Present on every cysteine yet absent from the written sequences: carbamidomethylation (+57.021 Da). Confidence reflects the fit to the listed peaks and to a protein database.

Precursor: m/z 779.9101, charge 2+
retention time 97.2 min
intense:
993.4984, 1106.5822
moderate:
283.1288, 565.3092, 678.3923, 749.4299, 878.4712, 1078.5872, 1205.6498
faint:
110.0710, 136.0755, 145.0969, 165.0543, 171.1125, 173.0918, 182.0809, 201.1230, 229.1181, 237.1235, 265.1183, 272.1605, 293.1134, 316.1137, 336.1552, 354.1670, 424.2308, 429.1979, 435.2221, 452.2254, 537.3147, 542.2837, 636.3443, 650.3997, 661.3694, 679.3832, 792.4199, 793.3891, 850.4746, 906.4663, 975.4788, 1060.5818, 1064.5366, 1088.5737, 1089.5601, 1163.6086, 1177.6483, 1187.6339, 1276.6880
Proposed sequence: SLNHILAEDIVATY, probability 99%
Mods: none
Monoisotopic mass: 1557.8039 Da
Precursor mass error: +1.1 ppm
Intensity explained: 95%
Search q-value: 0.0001
Peptide ends: one end was not made by the enzyme
Residues the ladder does not order: S1-L2, N3-H4
What each peak is:
110.0710  imm. H
136.0755  imm. Y
145.0969  internal-AT-CO
171.1125  internal-VA
173.0918  internal-AT
182.0809  y(1)
201.1230  b(2)
229.1181  internal-DI
265.1183  y(2)-H2O
272.1605  internal-VAT
283.1288  y(2)
316.1137  internal-AED
336.1552  y(3)-H2O
354.1670  y(3)
424.2308  a(4)
429.1979  internal-LAED
435.2221  y(4)-H2O
452.2254  b(4)
537.3147  a(5)
565.3092  b(5)
650.3997  a(6)
661.3694  b(6)-NH3
678.3923  b(6)
749.4299  b(7)
850.4746  a(8)
878.4712  b(8)
975.4788  b(9)-H2O
993.4984  b(9)
1078.5872  a(10)
1088.5737  b(10)-H2O
1089.5601  b(10)-NH3
1106.5822  b(10)
1177.6483  a(11)
1187.6339  b(11)-H2O
1205.6498  b(11)
1276.6880  b(12)

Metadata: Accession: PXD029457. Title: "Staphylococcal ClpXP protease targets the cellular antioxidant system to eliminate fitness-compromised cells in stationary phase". Sampled organism(s): Staphylococcus aureus. For digestion, trypsin was used. Instrument used: Orbitrap Fusion Lumos.